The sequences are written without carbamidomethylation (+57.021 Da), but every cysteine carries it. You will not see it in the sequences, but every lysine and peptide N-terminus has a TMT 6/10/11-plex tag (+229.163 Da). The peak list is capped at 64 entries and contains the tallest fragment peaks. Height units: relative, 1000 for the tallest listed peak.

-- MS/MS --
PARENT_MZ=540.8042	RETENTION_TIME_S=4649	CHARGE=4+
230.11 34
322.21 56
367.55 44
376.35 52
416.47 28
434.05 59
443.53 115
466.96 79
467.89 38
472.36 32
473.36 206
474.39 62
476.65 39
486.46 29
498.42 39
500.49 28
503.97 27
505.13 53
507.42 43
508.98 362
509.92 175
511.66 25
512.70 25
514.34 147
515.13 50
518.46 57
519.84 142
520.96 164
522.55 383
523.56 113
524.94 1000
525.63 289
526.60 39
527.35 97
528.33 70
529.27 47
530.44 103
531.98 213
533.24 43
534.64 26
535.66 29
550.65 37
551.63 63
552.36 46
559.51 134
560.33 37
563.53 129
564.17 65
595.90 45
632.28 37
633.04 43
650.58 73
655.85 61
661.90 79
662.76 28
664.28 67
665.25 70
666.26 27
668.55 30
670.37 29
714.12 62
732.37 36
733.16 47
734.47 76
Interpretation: LKMPDM[Oxidation]HVNM[Oxidation]PK
Posterior probability: 0.80
Competing matches: LKM[Oxidation]PDMHVNM[Oxidation]PK (confidence 0.15)
Protein: Neuroblast differentiation-associated protein AHNAK (AHNAK, Q09666) | Position in protein: 3281-3292 | Neutral mass: 2159.188 Da
Fragment assignments, taking the likeliest candidate:
y1	376.35
b7(3+)	443.53
y2	473.36
y2+i	474.39
b9(3+)	514.34
b5(2+)	522.55
y7(2+)	559.51
b10(3+)	563.53
y4	734.47

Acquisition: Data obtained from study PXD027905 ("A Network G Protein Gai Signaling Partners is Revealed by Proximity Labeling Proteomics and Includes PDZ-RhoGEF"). The sample is from Homo sapiens. The proteins underwent trypsin digestion. The mass spectrometer used was Orbitrap Fusion, with CID as the fragmentation method. The fragment scans are low resolution (about ±0.5 m/z).